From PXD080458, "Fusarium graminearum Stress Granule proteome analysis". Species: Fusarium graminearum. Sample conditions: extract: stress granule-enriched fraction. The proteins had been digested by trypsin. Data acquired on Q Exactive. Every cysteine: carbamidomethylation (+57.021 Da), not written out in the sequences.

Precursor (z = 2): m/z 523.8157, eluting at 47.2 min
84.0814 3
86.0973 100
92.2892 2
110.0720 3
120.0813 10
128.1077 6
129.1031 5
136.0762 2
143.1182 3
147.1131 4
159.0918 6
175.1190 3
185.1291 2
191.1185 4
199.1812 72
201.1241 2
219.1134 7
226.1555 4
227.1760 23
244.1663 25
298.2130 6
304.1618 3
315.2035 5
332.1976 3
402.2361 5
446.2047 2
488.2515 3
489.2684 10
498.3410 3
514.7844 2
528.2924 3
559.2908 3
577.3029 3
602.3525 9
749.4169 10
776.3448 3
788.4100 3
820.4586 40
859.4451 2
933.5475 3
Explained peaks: 84.0814 is Imm-K-NH3, 86.0973 is Imm-L/I, 120.0813 is Imm-F, 129.1031 is y1-H2O, 147.1131 is y1, 185.1291 is internal IA, 191.1185 is internal AF-CO, 199.1812 is a2, 201.1241 is internal LS, 219.1134 is internal AF, 226.1555 is y2-H2O, 227.1760 is b2, 244.1663 is y2, 298.2130 is b3, 315.2035 is y3, 332.1976 is internal IAF, 402.2361 is y4, 489.2684 is y5, 602.3525 is y6, 749.4169 is y7, 820.4586 is y8, 933.5475 is y9
Match: LIAFLSSAPK (99%)
PTMs: none | Calculated mass: 1045.6172 Da | Precursor mass error: -0.3 ppm | Explained intensity: 87% | Backbone bonds with an ion: 9 of 9 | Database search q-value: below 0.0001 | Stretches of unproven order: none